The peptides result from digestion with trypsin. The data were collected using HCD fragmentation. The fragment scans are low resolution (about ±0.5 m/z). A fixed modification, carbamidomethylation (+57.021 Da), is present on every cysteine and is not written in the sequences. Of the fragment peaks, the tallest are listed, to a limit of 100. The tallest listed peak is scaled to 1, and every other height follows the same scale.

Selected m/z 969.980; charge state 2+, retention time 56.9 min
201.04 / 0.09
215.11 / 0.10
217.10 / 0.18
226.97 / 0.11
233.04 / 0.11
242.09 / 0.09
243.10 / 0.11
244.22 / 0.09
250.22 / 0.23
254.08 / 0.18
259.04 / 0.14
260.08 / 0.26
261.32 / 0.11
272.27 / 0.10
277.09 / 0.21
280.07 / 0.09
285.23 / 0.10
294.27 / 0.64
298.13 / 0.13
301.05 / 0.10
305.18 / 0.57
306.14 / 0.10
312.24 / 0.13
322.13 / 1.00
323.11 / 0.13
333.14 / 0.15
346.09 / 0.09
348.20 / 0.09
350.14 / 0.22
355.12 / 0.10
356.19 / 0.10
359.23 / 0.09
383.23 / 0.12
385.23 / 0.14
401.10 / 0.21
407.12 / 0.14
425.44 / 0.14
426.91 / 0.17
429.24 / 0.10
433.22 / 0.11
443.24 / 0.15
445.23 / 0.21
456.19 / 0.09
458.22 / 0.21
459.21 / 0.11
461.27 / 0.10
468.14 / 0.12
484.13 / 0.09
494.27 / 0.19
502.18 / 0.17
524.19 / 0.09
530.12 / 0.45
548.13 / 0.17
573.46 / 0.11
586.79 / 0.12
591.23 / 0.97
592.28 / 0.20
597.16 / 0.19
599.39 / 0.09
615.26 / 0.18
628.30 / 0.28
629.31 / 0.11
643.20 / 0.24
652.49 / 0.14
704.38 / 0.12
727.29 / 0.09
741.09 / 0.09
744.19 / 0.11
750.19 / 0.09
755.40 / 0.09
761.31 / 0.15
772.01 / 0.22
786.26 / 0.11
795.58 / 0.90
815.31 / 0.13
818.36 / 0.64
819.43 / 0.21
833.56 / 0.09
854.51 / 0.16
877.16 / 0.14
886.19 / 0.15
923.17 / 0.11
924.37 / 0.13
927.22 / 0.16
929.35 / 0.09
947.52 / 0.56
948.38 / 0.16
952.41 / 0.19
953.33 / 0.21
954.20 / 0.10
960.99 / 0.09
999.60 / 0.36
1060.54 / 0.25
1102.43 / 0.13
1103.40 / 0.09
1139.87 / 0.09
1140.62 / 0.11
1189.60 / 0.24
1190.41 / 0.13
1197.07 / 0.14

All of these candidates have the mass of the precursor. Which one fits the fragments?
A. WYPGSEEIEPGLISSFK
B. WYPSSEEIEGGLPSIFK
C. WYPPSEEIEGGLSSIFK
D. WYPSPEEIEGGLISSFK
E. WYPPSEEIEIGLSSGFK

(B)
b and y ions matched to peaks: 6 for A, 14 for B, 6 for C, 5 for D and 4 for E.

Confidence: firm
Interpreted peaks:
277.09  y2-17
294.27  y2
322.13  a2
350.14  b2
407.12  y3
429.24  b3-18
494.27  y4
591.23  y5
592.28  y5 13C
704.38  y6
750.19  b6
761.31  y7
795.58  y15^2
818.36  y8
819.43  y8 13C
947.52  y9
948.38  y9 13C
960.99  precursor-18^2
1060.54  y10
1189.60  y11
1190.41  y11 13C